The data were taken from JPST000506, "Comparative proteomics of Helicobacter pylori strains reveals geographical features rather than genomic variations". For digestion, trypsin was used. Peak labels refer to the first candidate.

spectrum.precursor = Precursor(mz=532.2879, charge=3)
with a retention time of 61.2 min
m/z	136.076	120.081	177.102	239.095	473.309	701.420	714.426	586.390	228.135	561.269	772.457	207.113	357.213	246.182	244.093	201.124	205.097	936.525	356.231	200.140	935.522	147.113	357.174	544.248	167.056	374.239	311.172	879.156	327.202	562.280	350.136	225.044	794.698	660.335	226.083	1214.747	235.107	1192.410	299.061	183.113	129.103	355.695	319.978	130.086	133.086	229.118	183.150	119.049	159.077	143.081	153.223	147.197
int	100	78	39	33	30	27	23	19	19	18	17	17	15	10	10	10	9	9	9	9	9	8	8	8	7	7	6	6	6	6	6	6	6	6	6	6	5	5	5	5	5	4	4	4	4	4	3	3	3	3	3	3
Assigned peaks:
- 147.113: y1+
- 246.182: y2+
- 374.239: y3+
- 473.309: y4+
- 586.390: y5+
- 701.420: y6+
- 772.457: y7+
- 935.522: y8+
- 205.097: b2+
- 561.269: b5+
- 660.335: b6+
- 129.103: y1-H2O+
- 130.086: y1-NH3+
- 356.231: y3-H2O+
- 357.213: y3-NH3+
- 177.102: a2+
- 200.140: int(NL-CO)
- 201.124: int(DI-CO)
- 207.113: int(YA-CO)
- 226.083: int(EN-H2O)
- 228.135: int(NL)
- 229.118: int(DI)
- 235.107: int(YA)
- 244.093: int(EN)
- 327.202: int(NLV)
- 350.136: int(YAD)
- 120.081: immonium F
- 136.076: immonium Y
- 936.525: y8+ isotope
Candidates:
1. GFENLVYADIVQVK - near certain, 99%
PTMs: none
Monoisotopic mass: 1593.8403 Da
Precursor mass error: +1.0 ppm
Share of listed intensity explained: 76%
Bonds covered: 10 of 13
Taxon: Helicobacter pylori
Observed mass: 1593.842 Da